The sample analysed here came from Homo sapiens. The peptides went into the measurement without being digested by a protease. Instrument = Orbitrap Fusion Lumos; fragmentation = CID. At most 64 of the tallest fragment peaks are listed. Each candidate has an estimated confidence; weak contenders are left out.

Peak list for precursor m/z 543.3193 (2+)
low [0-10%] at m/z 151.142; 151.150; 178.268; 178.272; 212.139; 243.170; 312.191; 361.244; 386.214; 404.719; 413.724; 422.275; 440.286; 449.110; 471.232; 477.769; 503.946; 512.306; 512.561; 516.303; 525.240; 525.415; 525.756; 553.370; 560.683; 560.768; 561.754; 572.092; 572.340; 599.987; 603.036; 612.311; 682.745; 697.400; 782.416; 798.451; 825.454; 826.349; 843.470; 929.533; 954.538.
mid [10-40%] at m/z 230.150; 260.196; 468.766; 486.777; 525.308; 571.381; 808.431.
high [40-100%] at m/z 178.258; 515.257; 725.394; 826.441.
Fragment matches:
826.44 → b7
725.39 → b6
515.26 → b4
808.43 → b7-18
571.38 → y5
468.77 → b8-18^2
230.15 → int. TK
260.20 → y2
361.24 → y3
413.72 → b7^2
954.54 → b8
477.77 → b8^2
440.29 → int. PLTK
212.14 → int. TK-18
697.40 → a6
243.17 → y2-17
312.19 → int. PLT
553.37 → y5-18
386.21 → b3
612.31 → b5
404.72 → b7-18^2
798.45 → a7
929.53 → y8
Call: RQTEPLTKL
Est. probability: 99%
Also possible: none
Modifications: none; Formula: C47H84N14O15; Precursor error: -0.0 ppm; Cleavages seen: 7 of 8; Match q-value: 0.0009; Organism: Homo sapiens; Measured neutral mass: 1084.624 Da